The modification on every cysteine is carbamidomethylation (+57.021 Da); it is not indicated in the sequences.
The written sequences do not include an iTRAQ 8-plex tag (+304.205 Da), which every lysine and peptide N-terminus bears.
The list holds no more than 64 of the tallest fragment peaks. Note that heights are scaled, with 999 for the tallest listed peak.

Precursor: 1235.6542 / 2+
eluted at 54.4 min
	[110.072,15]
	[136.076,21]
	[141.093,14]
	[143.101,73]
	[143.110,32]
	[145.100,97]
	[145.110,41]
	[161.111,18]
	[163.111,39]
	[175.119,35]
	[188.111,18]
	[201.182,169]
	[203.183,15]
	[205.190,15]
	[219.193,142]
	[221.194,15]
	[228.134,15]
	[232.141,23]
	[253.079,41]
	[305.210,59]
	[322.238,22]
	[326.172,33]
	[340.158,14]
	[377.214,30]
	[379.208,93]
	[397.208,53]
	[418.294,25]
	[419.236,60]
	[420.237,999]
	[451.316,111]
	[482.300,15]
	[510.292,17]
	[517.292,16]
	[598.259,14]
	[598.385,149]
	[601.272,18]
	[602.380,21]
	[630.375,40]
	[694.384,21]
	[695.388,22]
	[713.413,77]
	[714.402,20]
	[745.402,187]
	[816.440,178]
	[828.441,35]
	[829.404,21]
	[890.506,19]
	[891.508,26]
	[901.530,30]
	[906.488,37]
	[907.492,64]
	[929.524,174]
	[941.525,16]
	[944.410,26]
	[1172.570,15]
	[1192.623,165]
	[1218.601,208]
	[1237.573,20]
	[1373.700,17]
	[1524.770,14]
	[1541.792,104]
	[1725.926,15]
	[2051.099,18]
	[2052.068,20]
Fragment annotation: 228.13 int(NL), 305.21 cleaved tag, 326.17 int(PLD), 340.16 int(PAGN), 397.21 int(PLDA), 420.24 b1, 451.32 y1, 510.29 int(PLDAL), 517.29 b2, 598.39 y2, 601.27 int(PAGNFN), 602.38 a3, 630.38 b3, 713.41 y3, 745.40 b4, 816.44 b5, 828.44 y4, 901.53 a6, 929.52 b6, 941.53 y5, 1373.70 y9, 1524.77 y11-NH3, 1541.79 y11
Sequence: DPLDALPAGNFNLDDFK
P(correct): 99%
Elemental formula: C98[13C]14H172N26[15N]2O34; Calculated mass: 2469.3001 Da; Explained intensity: 57%; From protein: Elongation factor 1-gamma (C7M84_022687, A0A3R7NDA8); Location: 266-282

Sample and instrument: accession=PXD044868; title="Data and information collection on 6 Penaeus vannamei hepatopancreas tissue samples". Source organism: Penaeus vannamei. The sample: material: hepatopancreas; treatment: white spot syndrome virus infection; time: 12 h post infection. Proteins were cut into peptides with trypsin. Note that the instrument was Q Exactive HF.